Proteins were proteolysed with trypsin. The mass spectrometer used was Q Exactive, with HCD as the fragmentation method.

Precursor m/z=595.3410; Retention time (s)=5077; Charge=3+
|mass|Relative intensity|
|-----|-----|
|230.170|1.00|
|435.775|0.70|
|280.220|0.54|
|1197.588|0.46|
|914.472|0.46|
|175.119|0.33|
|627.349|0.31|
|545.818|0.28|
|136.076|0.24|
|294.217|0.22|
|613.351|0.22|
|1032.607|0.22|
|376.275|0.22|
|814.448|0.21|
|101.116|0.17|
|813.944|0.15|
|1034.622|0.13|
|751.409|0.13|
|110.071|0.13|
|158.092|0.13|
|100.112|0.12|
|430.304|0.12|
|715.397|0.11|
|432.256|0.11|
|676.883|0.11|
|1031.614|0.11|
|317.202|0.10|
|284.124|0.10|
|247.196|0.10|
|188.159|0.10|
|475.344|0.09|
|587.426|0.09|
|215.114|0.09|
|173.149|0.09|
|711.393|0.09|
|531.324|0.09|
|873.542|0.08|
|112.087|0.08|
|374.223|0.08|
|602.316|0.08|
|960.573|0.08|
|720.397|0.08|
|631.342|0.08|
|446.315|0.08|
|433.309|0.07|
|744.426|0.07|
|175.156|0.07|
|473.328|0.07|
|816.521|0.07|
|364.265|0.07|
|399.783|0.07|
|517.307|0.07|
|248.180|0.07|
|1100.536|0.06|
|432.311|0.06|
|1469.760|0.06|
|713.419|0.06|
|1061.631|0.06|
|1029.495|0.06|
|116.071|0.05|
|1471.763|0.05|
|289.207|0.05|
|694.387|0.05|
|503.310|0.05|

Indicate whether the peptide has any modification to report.
Yes, report a TMT 6/10/11-plex tag on the N-terminus and a TMT 6/10/11-plex tag on K1.

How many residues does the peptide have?
Peptide length = 12 residues.

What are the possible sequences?
1. (tmt)-K(tmt)PADYGYVSLGR (99%)

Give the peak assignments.
| m/z | ion |
|---|---|
| 175.119 | y1 |
| 432.256 | y4 |
| 531.324 | y5 |
| 694.387 | y6 |
| 751.409 | y7 |
| 914.472 | y8 |
| 1029.495 | y9 |
| 1100.536 | y10 |
| 1197.588 | y11 |
| 587.426 | b1 |
| 294.217 | b1^2 |
| 435.775 | b4^2 |
| 517.307 | b5^2 |
| 545.818 | b6^2 |
| 627.349 | b7^2 |
| 676.883 | b8^2 |
| 720.397 | b9^2 |
| 158.092 | y1-NH3 |
| 215.114 | y2-NH3 |
| 711.393 | b9-H2O^2 |
| 284.124 | int. PAD |
| 112.087 | imm(R-NH3) |
| 136.076 | imm(Y) |
| 230.170 | intact tag |

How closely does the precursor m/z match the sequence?
The theoretical value, m/z 595.3417, yields a relative error of -1.3 ppm.

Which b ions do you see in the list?
b1, b4, b5, b6, b7, b8 and b9.

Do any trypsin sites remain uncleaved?
Zero missed sites.

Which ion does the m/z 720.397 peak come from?
mz=720.397; ion=b9^2; description=the first 9 residues (KPADYGYVS), charge 2+